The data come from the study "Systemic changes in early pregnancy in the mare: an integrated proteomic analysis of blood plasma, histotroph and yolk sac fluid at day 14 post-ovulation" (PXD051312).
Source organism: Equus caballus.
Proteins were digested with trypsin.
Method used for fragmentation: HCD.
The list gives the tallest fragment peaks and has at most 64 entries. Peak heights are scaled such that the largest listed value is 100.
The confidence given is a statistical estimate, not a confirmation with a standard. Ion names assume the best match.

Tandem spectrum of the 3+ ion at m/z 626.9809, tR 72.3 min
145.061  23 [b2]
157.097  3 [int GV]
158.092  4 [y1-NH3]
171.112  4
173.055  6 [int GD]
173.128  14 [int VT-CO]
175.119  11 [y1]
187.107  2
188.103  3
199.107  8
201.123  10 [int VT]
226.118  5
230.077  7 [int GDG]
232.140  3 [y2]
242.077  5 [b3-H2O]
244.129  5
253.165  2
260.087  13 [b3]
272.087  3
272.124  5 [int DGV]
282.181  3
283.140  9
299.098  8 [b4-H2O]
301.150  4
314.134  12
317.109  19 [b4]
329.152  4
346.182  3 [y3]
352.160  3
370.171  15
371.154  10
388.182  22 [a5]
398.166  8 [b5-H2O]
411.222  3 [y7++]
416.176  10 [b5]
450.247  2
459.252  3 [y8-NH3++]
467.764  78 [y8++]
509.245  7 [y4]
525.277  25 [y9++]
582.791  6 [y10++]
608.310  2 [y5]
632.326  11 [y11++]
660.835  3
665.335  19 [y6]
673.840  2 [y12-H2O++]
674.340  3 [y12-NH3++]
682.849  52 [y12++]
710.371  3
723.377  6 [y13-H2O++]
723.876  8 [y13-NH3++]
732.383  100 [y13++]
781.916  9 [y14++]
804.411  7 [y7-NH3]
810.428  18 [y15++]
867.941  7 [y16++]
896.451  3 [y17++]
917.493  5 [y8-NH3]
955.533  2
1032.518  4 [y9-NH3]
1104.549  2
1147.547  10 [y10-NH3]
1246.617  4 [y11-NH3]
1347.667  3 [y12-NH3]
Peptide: SGDGVVTVDDLRGVYNGR
Probability: 99%
Modified residues: none; Theoretical neutral mass: 1877.9232 Da; Mass error: -1.2 ppm; Intensity explained: 85%; Cleavages seen: 17 of 17; Residues whose order the peaks leave open: none